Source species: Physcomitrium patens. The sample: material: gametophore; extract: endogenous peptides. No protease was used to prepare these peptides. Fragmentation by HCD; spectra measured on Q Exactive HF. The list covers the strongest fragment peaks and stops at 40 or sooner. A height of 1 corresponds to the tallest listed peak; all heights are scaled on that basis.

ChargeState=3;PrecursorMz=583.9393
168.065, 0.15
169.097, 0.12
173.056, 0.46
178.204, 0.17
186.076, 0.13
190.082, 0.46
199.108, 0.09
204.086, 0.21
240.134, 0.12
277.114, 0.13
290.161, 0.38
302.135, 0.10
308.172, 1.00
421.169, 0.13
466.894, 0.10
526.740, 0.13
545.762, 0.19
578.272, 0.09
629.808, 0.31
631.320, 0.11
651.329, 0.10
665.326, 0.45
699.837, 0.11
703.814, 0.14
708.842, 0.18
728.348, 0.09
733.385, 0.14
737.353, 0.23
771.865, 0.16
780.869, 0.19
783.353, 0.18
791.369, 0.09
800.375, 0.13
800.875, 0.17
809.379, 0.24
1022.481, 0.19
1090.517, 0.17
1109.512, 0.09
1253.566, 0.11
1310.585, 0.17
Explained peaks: 308.172 b(3)+, 173.056 y(2)-NH3+, 190.082 y(2)+, 665.326 b(13)++, 290.161 b(3)-H2O+, 629.808 b(12)++, 809.379 b(17)++, 737.353 b(15)++, 780.869 b(16)++, 545.762 b(10)++, 708.842 b(14)++, 800.875 b(17)-H2O++ 13C, 1090.517 b(10)+, 771.865 b(16)-H2O++, 277.114 y(3)+, 421.169 y(5)+, 800.375 b(17)-H2O++, 240.134 int(PAA), 169.097 int(PA), 631.320 b(6)+, 699.837 b(14)-H2O++, 728.348 b(15)-H2O++
Assignment: GLHPPESKEDPAASGSGN
Chance of being right: 99%
Modified residues: none
Mass error: -0.3 ppm
Bond coverage: 9 of 17
Organism: Physcomitrium patens
Observed mass: 1748.796 Da
Order not shown by the fragments: G1-H3, P4-E6, S7-D10, P11-A12